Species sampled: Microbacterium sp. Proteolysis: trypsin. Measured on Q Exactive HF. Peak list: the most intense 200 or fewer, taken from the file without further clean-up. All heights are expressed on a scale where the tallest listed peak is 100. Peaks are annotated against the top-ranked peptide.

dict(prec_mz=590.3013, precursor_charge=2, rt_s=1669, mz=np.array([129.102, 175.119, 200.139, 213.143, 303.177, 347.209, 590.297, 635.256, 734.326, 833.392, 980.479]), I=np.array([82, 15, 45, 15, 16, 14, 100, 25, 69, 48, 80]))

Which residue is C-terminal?
That is arginine (R).

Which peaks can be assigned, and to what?
| m/z | ion |
|---|---|
| 175.12 | y1 |
| 303.18 | y3 |
| 635.26 | y6 |
| 734.33 | y7 |
| 833.39 | y8 |
| 200.14 | b2 |
| 347.21 | b3 |
| 590.30 | prec²⁺ |

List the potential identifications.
{"AKFVVGC(cam)DGAR": "99%"}

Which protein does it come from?
3-hydroxybenzoate 4-monooxygenase (F6W70_14600, A0AAD3ZYF2, Microbacterium maritypicum), residues 199 to 209; the same sequence is also encoded elsewhere (other genes: 3).

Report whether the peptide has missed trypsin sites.
The number of missed sites is 1: after K2.

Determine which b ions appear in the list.
b2 and b3.

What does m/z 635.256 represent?
Peak m/z 635.256 -> y6: the last 6 residues (GCDGAR), charge 1+.